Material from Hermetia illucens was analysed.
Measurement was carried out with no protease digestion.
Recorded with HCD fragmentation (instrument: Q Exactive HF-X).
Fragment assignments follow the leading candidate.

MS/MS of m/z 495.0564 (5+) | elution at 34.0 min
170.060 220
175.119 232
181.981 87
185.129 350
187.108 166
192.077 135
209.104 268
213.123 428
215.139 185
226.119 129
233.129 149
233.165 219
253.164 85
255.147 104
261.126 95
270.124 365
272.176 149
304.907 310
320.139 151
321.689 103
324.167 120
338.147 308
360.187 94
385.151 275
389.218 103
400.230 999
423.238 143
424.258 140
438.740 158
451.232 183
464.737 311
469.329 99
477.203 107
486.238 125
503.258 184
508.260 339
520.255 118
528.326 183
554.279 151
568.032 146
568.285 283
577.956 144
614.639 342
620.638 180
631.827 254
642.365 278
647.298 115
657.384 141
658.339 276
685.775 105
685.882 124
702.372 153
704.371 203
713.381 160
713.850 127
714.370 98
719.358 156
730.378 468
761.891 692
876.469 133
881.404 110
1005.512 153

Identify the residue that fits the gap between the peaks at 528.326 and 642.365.
Gap of 114.039 observed, consistent with residue mass 114.043 for asparagine (N).

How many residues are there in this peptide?
The peptide has 20 residues.

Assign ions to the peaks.
y1+ at 175.119 | y3+ at 400.230 | y4+ at 528.326 | y5+ at 642.365 | y5++ at 321.689 | y7+ at 876.469 | y7++ at 438.740 | y8+ at 1005.512 | y8++ at 503.258 | y10++ at 631.827 | y12++ at 761.891 | y12+++ at 508.260 | y15+++ at 620.638 | y16+++ at 658.339 | b2+ at 185.129 | internal EAH at 338.147 | internal PYK at 389.218 | internal IEAH at 451.232

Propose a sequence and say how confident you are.
ALQWIEAHPYKEEYANKPQR
How sure: 99%
Runners-up: none found

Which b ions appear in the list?
b2.

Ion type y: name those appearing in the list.
y1, y3, y4, y5, y7, y8, y10, y12, y15 and y16.

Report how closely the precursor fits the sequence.
Since the calculated m/z is 495.0551, the error works out to +2.5 ppm.

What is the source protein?
Pupal cuticle protein Edg-78E (HERILL_LOCUS13158, A0A7R8V0P3), residues 114 to 133 (other genes whose proteins hold it: 1).